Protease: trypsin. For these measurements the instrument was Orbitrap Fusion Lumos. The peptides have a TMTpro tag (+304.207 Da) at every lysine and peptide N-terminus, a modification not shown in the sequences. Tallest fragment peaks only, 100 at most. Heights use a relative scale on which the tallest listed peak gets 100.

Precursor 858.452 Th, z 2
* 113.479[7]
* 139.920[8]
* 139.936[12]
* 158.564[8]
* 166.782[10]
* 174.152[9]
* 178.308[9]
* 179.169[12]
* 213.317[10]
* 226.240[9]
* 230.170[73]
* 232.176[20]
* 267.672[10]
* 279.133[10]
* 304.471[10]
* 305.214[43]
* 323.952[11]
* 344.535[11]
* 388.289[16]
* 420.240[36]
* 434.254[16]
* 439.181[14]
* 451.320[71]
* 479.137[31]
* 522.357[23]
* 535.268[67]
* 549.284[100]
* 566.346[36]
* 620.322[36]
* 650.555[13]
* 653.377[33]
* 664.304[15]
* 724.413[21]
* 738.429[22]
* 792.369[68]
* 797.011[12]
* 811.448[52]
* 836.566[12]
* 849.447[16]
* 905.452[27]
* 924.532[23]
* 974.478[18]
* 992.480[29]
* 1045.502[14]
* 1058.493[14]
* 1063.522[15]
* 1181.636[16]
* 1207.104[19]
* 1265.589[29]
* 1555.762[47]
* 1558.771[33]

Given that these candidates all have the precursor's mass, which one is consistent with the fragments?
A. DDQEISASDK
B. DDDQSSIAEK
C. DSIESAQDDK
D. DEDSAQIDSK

A, sequence DDQEISASDK. Matched b and y ions stand at 14 for A, 5 for B, 4 for C and 7 for D.

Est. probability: 98%
Peak assignments: y1 451.320; y2 566.346; y3 653.377; y4 724.413; y5 811.448; y6 924.532; y8 1181.636; b1 420.240; b2 535.268; b4 792.369; b5 905.452; b6 992.480; b7 1063.522; b9 1265.589; b6-18 974.478; b7-18 1045.502; precursor-18^2+ 849.447; whole tag 305.214